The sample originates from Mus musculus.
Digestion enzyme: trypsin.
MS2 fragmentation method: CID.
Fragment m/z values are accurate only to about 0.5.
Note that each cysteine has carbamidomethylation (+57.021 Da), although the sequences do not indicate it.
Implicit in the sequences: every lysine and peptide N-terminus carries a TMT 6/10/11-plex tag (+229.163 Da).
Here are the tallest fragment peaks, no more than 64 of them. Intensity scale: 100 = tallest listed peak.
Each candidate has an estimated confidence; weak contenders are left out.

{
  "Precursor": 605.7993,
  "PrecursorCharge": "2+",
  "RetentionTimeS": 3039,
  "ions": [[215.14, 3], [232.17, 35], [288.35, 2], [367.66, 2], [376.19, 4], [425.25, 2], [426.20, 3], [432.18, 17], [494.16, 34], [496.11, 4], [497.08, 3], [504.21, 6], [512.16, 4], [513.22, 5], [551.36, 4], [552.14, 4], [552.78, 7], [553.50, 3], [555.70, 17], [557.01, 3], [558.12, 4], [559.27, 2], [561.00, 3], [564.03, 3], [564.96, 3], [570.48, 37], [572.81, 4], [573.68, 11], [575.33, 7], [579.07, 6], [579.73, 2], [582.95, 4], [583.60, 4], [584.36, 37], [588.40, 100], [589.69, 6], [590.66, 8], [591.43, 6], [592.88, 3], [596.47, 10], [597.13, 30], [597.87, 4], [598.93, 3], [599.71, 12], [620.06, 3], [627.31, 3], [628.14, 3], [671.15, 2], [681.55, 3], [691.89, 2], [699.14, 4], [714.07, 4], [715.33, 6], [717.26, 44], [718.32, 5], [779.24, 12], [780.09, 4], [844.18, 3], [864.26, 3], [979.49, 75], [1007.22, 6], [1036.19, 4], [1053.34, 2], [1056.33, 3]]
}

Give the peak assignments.
| m/z | ion |
|---|---|
| 232.17 | y2 +GR |
| 494.16 | y4 +FD |
| 779.24 | y7 +VAD |
| 432.18 | b2 +SD |
| 717.26 | b5 +VAD |
| 864.26 | b6 +F |
| 979.49 | b7 +D |
| 215.14 | y2-NH3 |
| 513.22 | b3-H2O |
| 584.36 | b4-H2O |
| 596.47 | parent-H2O++ |
| 718.32 | b5 isotope |
| 780.09 | y7 isotope |

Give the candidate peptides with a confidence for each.
SDVADFDGR
Est. probability: 0.90

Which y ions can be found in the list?
y2, y4 and y7.

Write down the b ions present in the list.
b2, b5, b6 and b7.

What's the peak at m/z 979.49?
It is b7 at m/z 979.49: the first 7 residues (SDVADFD), charge 1+.